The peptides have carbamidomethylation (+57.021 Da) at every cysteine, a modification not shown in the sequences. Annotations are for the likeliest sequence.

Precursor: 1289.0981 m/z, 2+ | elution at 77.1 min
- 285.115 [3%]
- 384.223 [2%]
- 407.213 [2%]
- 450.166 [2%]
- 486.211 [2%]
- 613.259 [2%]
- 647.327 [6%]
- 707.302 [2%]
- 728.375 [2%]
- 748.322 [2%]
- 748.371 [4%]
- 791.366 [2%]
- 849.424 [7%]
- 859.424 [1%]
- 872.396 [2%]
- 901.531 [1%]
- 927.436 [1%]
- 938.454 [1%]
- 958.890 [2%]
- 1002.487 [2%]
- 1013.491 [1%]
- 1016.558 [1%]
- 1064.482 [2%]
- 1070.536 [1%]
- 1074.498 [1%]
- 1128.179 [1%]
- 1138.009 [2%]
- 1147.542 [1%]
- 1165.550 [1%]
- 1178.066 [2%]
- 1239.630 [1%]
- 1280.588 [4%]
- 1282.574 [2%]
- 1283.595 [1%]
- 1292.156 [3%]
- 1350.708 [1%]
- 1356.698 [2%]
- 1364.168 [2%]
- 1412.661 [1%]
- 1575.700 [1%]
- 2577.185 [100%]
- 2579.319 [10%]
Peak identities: y5 = 647.327 | y6 = 748.371 | y7 = 849.424 | y12 = 1412.661 | y13 = 1575.700 | b8 = 1002.487 | b9 = 1165.550 | b10 = 1280.588 | b7-17 = 872.396 | b9-18 = 1147.542 | p = 2577.185
Potential peptides:
- LSSYFQYLYN[Deamidated]GEVYTTPFNNR (confidence 85%)
Cleavages seen: 6 of 20; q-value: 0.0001; Source protein: Iron complex outermembrane recepter protein (SAMN05444388_10372, A0A1M5KGD8); Species: Flavobacterium johnsoniae; Measured neutral mass: 2576.182 Da; Order not fixed by the main ion series: L1-L8, G11-Y14, P17-R21

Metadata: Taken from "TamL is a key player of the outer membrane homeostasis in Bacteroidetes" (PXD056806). In terms of species, the sample is from Flavobacterium johnsoniae. Recorded for this sample: medium: CYE medium. Proteins were cut into peptides with trypsin. Acquired on timsTOF Pro.